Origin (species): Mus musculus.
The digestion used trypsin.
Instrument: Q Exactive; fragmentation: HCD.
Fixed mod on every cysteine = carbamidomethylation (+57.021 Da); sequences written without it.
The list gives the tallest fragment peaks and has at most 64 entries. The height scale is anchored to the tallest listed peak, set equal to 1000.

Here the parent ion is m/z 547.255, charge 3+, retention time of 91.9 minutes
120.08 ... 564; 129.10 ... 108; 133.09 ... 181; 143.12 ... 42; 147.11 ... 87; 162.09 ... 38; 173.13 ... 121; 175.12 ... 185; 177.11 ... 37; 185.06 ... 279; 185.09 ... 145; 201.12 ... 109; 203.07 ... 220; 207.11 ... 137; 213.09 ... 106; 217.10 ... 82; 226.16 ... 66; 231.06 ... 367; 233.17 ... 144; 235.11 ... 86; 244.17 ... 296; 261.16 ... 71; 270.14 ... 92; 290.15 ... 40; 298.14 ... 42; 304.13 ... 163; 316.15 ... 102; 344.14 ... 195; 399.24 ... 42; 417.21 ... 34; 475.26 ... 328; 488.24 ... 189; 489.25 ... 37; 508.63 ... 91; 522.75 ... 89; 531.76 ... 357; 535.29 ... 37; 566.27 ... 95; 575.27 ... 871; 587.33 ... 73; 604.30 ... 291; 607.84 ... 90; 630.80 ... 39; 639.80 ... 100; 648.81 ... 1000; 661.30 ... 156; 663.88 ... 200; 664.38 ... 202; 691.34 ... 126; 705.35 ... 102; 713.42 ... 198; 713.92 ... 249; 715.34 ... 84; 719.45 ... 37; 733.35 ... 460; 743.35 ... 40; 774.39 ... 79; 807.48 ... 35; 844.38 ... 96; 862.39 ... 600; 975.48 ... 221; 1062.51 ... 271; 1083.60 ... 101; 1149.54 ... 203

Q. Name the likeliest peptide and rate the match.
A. {"DDIFSSLEEEGKDR": "firm"}

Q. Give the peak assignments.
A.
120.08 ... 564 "imm F"; 129.10 ... 108 "n/a"; 133.09 ... 181 "n/a"; 143.12 ... 42 "n/a"; 147.11 ... 87 "n/a"; 162.09 ... 38 "n/a"; 173.13 ... 121 "int. SL-CO"; 175.12 ... 185 "y1"; 177.11 ... 37 "n/a"; 185.06 ... 279 "n/a"; 185.09 ... 145 "n/a"; 201.12 ... 109 "int. SL"; 203.07 ... 220 "a2"; 207.11 ... 137 "int. FS-CO"; 213.09 ... 106 "n/a"; 217.10 ... 82 "int. FS-H2O"; 226.16 ... 66 "n/a"; 231.06 ... 367 "b2"; 233.17 ... 144 "int. IF-CO"; 235.11 ... 86 "int. FS"; 244.17 ... 296 "n/a"; 261.16 ... 71 "int. IF"; 270.14 ... 92 "n/a"; 290.15 ... 40 "y2"; 298.14 ... 42 "n/a"; 304.13 ... 163 "n/a"; 316.15 ... 102 "a3"; 344.14 ... 195 "b3"; 399.24 ... 42 "n/a"; 417.21 ... 34 "n/a"; 475.26 ... 328 "y4"; 488.24 ... 189 "y8++"; 489.25 ... 37 "n/a"; 508.63 ... 91 "n/a"; 522.75 ... 89 "y9-H2O++"; 531.76 ... 357 "y9++"; 535.29 ... 37 "n/a"; 566.27 ... 95 "y10-H2O++"; 575.27 ... 871 "y10++"; 587.33 ... 73 "n/a"; 604.30 ... 291 "y5"; 607.84 ... 90 "n/a"; 630.80 ... 39 "n/a"; 639.80 ... 100 "y11-H2O++"; 648.81 ... 1000 "y11++"; 661.30 ... 156 "n/a"; 663.88 ... 200 "n/a"; 664.38 ... 202 "n/a"; 691.34 ... 126 "n/a"; 705.35 ... 102 "y12++"; 713.42 ... 198 "n/a"; 713.92 ... 249 "n/a"; 715.34 ... 84 "y6-H2O"; 719.45 ... 37 "n/a"; 733.35 ... 460 "y6"; 743.35 ... 40 "n/a"; 774.39 ... 79 "n/a"; 807.48 ... 35 "n/a"; 844.38 ... 96 "y7-H2O"; 862.39 ... 600 "y7"; 975.48 ... 221 "y8"; 1062.51 ... 271 "y9"; 1083.60 ... 101 "n/a"; 1149.54 ... 203 "y10"

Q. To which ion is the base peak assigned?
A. The signal at m/z 648.81 corresponds to y11++, namely the last 11 residues (FSSLEEEGKDR), charge 2+.